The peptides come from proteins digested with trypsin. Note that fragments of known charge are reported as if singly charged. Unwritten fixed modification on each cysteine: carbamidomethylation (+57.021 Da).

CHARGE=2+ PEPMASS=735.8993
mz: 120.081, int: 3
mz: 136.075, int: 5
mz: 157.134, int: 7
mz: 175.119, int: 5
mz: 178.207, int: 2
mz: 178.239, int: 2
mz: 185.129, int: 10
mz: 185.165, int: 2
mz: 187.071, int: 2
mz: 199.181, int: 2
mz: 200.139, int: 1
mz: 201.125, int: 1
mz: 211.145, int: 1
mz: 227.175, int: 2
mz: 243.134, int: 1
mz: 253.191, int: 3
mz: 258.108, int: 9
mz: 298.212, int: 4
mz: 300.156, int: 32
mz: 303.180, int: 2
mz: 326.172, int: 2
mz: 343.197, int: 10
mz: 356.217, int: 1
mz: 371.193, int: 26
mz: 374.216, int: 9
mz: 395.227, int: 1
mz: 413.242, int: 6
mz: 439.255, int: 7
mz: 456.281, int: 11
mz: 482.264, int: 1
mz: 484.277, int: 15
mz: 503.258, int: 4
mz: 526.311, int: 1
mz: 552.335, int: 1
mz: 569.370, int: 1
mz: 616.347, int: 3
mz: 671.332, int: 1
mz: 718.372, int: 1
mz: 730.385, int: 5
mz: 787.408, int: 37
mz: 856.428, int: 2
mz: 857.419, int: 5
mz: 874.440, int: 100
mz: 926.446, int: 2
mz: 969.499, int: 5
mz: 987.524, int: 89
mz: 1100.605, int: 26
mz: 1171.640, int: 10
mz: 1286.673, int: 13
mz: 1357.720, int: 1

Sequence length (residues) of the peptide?
Length: 14 residues.

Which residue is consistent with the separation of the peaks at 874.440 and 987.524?
Measured gap 113.084 versus residue mass 113.084: a match to leucine or isoleucine (L/I).

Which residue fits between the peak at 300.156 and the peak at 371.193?
With a residue mass of 71.037, alanine (A) matches the gap of 71.037.

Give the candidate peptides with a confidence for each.
LADALLSGNLEAQR
Conf.: secure, 99%

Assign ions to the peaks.
175.119 (y1) | 303.180 (y2) | 374.216 (y3) | 503.258 (y4) | 616.347 (y5) | 730.385 (y6) | 787.408 (y7) | 874.440 (y8) | 987.524 (y9) | 1100.605 (y10) | 1171.640 (y11) | 1286.673 (y12) | 1357.720 (y13) | 185.129 (b2) | 300.156 (b3) | 371.193 (b4) | 484.277 (b5) | 856.428 (y8-18) | 857.419 (y8-17) | 157.134 (a2) | 343.197 (a4) | 456.281 (a5) | 187.071 (int AD) | 199.181 (int LL-28) | 201.125 (int LS) | 227.175 (int LL) | 243.134 (int LE) | 258.108 (int ADA) | 298.212 (int ALL) | 413.242 (int DALL)

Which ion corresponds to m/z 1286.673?
m/z 1286.673 is assigned as y12, that is, the last 12 residues (DALLSGNLEAQR), charge 1+.

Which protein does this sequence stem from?
Protein DDI1 homolog 2 isoform X3 (LOC113495725, A0A7E5VQ60, Trichoplusia ni), residues 146 to 159.

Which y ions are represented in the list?
y1, y2, y3, y4, y5, y6, y7, y8, y9, y10, y11, y12 and y13.

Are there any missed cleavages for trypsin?
There are none.